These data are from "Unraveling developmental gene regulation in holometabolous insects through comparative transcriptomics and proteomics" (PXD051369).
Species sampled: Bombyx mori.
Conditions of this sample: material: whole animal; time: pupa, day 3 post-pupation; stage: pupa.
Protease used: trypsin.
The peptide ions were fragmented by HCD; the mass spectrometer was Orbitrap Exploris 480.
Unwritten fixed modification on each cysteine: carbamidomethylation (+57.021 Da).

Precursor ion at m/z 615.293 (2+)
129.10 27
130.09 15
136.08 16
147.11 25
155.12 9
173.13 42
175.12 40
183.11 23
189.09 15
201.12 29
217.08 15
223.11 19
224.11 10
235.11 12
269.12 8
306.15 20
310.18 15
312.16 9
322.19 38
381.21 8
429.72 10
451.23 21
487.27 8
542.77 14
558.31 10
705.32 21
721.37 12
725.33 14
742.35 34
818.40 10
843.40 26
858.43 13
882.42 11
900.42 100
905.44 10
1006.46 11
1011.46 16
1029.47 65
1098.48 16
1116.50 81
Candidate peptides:
1) LSEGTQYEFR | 99%
Modified residues: none | Elemental formula: C54H80N14O19 | Share of listed intensity explained: 68% | Cleavages seen: 8 of 9 | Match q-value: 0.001 | Measured neutral mass: 1228.571 Da | Order taken from the database: Q6-Y7
Peak identities:
136.08	imm. Y
173.13	a2
175.12	y1
183.11	b2-18
189.09	internal SE-28
201.12	b2
217.08	internal SE
312.16	b3-18
322.19	y2
451.23	y3
725.33	y5-17
742.35	y5
843.40	y6
882.42	y7-18
900.42	y7
1011.46	y8-18
1029.47	y8
1098.48	y9-18
1116.50	y9